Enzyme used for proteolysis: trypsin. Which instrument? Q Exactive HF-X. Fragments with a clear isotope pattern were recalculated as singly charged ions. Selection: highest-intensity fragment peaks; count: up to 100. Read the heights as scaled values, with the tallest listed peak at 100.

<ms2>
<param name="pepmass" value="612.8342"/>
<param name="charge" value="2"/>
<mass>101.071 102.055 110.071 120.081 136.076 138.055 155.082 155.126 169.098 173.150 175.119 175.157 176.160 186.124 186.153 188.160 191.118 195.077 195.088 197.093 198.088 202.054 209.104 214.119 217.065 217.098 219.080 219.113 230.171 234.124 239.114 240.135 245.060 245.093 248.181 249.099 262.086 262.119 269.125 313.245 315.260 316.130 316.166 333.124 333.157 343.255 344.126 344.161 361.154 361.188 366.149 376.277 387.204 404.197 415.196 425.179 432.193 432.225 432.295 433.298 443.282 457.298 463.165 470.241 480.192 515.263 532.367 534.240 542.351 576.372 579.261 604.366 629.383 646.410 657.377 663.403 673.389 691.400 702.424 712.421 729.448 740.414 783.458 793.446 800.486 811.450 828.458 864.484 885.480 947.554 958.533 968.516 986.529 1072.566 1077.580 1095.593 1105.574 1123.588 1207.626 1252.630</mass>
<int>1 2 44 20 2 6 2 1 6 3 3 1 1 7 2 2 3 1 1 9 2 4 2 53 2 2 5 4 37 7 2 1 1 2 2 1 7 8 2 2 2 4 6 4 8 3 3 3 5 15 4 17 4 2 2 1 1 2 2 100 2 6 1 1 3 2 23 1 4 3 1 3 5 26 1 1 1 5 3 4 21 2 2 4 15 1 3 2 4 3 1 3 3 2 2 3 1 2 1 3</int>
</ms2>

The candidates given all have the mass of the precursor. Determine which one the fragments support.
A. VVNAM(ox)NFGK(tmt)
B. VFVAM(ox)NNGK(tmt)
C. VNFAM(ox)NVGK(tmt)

C, sequence VNFAM(ox)NVGK(tmt). Totals of matched b and y ions: 2 for A, 2 for B and 10 for C.

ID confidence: 99%
Matched peaks: 120.081 (immonium F), 186.124 (a2), 191.118 (int(FA-CO)), 197.093 (b2-NH3), 214.119 (b2), 219.080 (int(AM(ox))), 219.113 (int(FA)), 230.171 (intact tag), 234.124 (int(NF-CO)), 262.086 (int(M(ox)N)), 262.119 (int(NF)), 333.124 (int(AM(ox)N)), 333.157 (int(NFA)), 344.161 (b3-NH3), 361.154 (int(M(ox)NV)), 361.188 (b3), 366.149 (int(FAM(ox))), 376.277 (y1), 415.196 (b4-NH3), 432.193 (int(AM(ox)NV)), 432.225 (b4), 433.298 (y2), 480.192 (int(NFAM(ox))), 515.263 (b5-CH4SO), 532.367 (y3), 579.261 (b5), 629.383 (y4-NH3), 646.410 (y4), 729.448 (y5-CH4SO), 793.446 (y5), 800.486 (y6-CH4SO), 864.484 (y6), 947.554 (y7-CH4SO)